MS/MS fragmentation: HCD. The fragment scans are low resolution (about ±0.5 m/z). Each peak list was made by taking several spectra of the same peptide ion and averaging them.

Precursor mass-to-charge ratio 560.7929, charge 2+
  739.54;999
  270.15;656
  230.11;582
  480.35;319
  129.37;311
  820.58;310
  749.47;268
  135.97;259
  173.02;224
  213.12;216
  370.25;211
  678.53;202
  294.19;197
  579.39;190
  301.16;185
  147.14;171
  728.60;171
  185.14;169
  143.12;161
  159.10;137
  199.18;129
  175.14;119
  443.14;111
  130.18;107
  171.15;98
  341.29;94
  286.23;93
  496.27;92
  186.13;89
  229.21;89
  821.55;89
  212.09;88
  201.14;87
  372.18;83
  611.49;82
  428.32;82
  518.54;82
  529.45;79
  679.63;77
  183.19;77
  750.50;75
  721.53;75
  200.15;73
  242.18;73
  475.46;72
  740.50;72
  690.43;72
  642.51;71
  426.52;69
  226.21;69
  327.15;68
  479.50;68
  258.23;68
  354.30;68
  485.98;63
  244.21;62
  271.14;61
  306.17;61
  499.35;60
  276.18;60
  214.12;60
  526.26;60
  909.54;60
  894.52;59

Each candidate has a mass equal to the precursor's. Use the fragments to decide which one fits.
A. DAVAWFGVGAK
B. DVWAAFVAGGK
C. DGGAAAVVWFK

DGGAAAVVWFK, candidate C. Series b and y, matched ions: 3 for A, 2 for B and 12 for C.

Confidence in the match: 99%
Fragment annotation:
mz,ion
230.11,b3
480.35,y3
820.58,y7
749.47,y6
173.02,b2
678.53,y5
294.19,y2
579.39,y4
301.16,b4
147.14,y1
159.10,imm W
443.14,b6
821.55,y7 13C
212.09,b3-18
372.18,b5
679.63,y5 13C
750.50,y6 13C
354.30,b5-18
276.18,y2-18